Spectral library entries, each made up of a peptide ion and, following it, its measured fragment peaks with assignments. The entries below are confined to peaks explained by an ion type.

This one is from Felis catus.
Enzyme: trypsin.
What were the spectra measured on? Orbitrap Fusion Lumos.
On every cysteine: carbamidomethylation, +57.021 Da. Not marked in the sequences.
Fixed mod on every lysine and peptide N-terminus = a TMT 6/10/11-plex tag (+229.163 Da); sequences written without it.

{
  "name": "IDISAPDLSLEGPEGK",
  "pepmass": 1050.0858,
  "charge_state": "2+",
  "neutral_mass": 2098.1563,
  "peak_list": [[230.169, 88, "whole tag"], [343.255, 21, "b1"], [376.276, 21, "y1"], [433.296, 48, "y2"], [458.280, 100, "b2"], [571.363, 36, "b3"], [658.396, 68, "b4"], [716.412, 92, "y5"], [729.432, 43, "b5"], [845.451, 30, "y6"], [941.517, 32, "b7"], [1045.564, 18, "y8"], [1158.654, 25, "y9"], [1370.731, 62, "y11"], [1528.813, 22, "y13"]]
}
Confidence in the match: 99%

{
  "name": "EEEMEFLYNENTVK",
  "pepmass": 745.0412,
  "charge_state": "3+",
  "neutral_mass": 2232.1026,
  "peak_list": [[102.054, 7, "imm E"], [104.052, 4, "imm M"], [120.080, 40, "imm F"], [136.075, 41, "imm Y"], [216.097, 6, "internal-NT"], [226.082, 5, "internal-NE-H2O"], [230.169, 30, "whole tag"], [244.091, 4, "internal-NE"], [278.113, 7, "internal-YN"], [376.275, 67, "y1"], [390.201, 4, "internal-EFL"], [475.343, 32, "y2"], [488.253, 5, "b2"], [558.379, 4, "y3-H2O"], [576.391, 22, "y3"], [589.302, 4, "a3"], [617.296, 22, "b3"], [672.427, 4, "y4-H2O"], [673.408, 7, "y4-NH3"], [690.433, 30, "y4"], [720.339, 6, "a4"], [748.336, 27, "b4"], [801.463, 10, "y5-H2O"], [802.453, 4, "y5-NH3"], [819.474, 14, "y5"], [849.385, 10, "a5"], [877.378, 100, "b5"], [915.502, 6, "y6-H2O"], [916.491, 10, "y6-NH3"], [933.515, 13, "y6"], [996.451, 11, "a6"], [1024.445, 91, "b6"], [1079.556, 6, "y7-NH3"], [1096.583, 6, "y7"], [1109.531, 7, "a7"], [1137.529, 36, "b7"], [1300.593, 6, "b8"]]
}
Confidence in the match: 99%